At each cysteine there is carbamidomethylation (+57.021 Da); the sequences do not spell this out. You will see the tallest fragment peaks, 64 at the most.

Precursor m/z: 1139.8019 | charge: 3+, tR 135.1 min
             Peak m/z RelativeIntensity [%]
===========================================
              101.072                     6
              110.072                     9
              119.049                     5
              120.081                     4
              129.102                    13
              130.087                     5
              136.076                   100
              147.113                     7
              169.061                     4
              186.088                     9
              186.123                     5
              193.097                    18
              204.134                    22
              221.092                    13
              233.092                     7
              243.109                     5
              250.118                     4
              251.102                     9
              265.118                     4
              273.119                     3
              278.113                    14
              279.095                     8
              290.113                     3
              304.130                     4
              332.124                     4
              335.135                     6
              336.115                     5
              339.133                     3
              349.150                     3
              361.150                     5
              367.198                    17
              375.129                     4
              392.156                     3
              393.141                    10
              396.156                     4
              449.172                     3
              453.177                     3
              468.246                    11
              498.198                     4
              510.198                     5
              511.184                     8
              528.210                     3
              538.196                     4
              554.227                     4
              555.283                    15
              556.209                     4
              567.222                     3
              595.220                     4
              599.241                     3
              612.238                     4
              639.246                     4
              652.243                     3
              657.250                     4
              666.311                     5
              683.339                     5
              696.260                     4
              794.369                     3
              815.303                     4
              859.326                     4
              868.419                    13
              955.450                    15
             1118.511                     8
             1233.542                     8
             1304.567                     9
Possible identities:
1. GGYDYTGYNYGNYGYGQGYADYSGQQSTYGK (99%)
Modifications: none
Formula: C153H197N37O54
Monoisotopic mass: 3416.3807 Da
Mass error: +0.9 ppm
From protein: Heterogeneous nuclear ribonucleoprotein D-like (HNRNPDL, O14979)
Protein's organism: Homo sapiens
Observed mass: 3416.384 Da
Residues the ladder does not order: G1-Y3, G7-Y19, G24-Q25
Interpreted peaks: 101.072 (immonium Q) | 129.102 (y1-H2O) | 130.087 (y1-NH3) | 136.076 (immonium Y) | 147.113 (y1) | 186.088 (internal-GQ) | 186.123 (y2-H2O) | 193.097 (internal-GY-CO) | 204.134 (y2) | 221.092 (internal-GY) | 233.092 (internal-YS-H2O) | 243.109 (internal-GQG) | 250.118 (a3) | 251.102 (internal-YS) | 265.118 (internal-YT) | 273.119 (internal-SGQ) | 278.113 (b3) | 279.095 (internal-YD) | 335.135 (internal-GYN) | 349.150 (internal-YGQ) | 367.198 (y3) | 375.129 (b4-H2O) | 392.156 (internal-GNYG) | 393.141 (b4) | 468.246 (y4) | 498.198 (internal-GYNY) | 528.210 (a5) | 538.196 (b5-H2O) | 555.283 (y5) | 556.209 (b5) | 639.246 (b6-H2O) | 657.250 (b6) | 666.311 (y6-NH3) | 683.339 (y6) | 696.260 (b7-H2O) | 794.369 (y7-NH3) | 859.326 (b8-H2O) | 868.419 (y8) | 955.450 (y9) | 1118.511 (y10) | 1233.542 (y11) | 1304.567 (y12)

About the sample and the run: Sample species: Homo sapiens. Sample details: material: peripheral blood mononuclear cells; treatment: inflammatory stimulation; extract: nuclear proteins; method: Q Exactive LC-MS/MS. Peptide fragmentation: HCD.